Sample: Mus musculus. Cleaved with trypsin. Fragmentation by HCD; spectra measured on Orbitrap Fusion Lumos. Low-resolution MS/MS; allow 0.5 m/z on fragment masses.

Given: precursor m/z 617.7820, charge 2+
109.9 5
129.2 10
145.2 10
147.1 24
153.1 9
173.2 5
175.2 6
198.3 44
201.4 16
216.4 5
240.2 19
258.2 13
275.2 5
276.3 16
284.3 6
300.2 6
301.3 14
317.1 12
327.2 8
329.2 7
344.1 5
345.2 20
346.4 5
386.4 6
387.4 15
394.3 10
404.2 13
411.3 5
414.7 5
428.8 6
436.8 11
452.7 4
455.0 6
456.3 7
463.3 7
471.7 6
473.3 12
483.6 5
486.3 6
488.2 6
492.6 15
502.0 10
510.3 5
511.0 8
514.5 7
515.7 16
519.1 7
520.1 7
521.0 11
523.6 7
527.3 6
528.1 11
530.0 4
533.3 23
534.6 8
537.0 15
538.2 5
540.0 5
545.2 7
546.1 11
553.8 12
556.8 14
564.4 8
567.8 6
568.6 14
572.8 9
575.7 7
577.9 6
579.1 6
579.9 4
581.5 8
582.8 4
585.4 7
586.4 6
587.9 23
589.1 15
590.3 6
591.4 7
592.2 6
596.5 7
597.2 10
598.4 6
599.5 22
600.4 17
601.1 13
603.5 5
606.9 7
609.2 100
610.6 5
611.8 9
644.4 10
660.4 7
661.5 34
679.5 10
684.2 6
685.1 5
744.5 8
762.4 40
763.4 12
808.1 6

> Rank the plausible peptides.
1) GSAEQTQEQEK	very high

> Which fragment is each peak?
y1 147.1; y2 276.3; y3 404.2; y4 533.3; y5 661.5; y6 762.4; b2 145.2; b4 345.2; b5 473.3; y1-H2O 129.2; y2-H2O 258.2; y5-NH3 644.4; b4-H2O 327.2; a4 317.1; precursor-H2O^2+ 609.2; y6 iso1 763.4

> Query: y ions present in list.
y1, y2, y3, y4, y5 and y6.

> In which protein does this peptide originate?
General transcription factor 3C polypeptide 6 (Gtf3c6, Q9D8P7), residues 179 to 189.